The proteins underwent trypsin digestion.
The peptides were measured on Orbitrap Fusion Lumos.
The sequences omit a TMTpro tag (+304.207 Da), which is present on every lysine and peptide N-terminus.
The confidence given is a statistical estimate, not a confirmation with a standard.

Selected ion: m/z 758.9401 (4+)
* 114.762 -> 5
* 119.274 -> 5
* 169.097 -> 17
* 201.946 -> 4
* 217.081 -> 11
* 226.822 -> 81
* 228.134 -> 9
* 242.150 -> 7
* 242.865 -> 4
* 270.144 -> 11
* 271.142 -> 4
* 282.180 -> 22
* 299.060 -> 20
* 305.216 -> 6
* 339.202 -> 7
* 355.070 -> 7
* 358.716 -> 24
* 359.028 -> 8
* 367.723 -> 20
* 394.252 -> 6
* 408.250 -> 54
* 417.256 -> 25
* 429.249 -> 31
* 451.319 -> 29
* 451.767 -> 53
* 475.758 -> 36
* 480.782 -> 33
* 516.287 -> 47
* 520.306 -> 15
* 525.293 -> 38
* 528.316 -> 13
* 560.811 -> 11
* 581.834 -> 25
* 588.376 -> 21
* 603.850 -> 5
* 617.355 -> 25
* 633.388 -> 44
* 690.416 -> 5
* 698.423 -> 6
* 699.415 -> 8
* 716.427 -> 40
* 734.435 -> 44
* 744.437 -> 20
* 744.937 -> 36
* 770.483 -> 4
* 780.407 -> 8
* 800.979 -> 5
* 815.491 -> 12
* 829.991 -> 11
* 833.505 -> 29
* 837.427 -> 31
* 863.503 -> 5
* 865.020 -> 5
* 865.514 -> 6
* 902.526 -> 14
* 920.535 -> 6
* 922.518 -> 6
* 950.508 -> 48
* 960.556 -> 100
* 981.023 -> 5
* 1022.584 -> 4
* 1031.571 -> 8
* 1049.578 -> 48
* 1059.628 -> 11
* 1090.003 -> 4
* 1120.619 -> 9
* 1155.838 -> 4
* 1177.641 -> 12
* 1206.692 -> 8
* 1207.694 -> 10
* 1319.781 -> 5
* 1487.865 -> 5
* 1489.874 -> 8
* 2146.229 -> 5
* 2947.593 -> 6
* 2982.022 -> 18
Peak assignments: 242.15 internal GAL; 271.14 internal AAAG; 282.18 internal LPA; 305.22 intact tag; 339.20 internal AGLP; 429.25 internal PALF; 451.32 y1; 480.78 y5^2; 520.31 b3; 528.32 internal PALFV; 588.38 y2; 603.85 y7^2; 633.39 b4; 698.42 y3-18; 699.42 y3-17; 734.44 b5; 744.44 y10^2; 744.94 y10^2 M+1; 800.98 y11^2; 815.49 b6-18; 833.51 b6; 863.50 y4; 902.53 b7-18; 920.54 b7; 960.56 y5; 1031.57 b8-18; 1049.58 b8; 1059.63 y6; 1206.69 y7; 1207.69 y7 M+1; 1319.78 y8; 1487.87 y10
Candidate sequences:
#1 SGALTVSEIAAAGLPALFVPFQHK - almost certain, 99%
Modifications: only the fixed ones; Chemical formula: C129[13C]14H228N30[15N]4O37; Precursor mass error: -1.4 ppm; Share of listed intensity explained: 44%; Backbone bonds with an ion: 15 of 23; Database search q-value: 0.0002; Precursor neutral mass: 3031.731 Da; Residues the ladder does not order: S1-A3, I9-G13, P15-A16, F21-Q22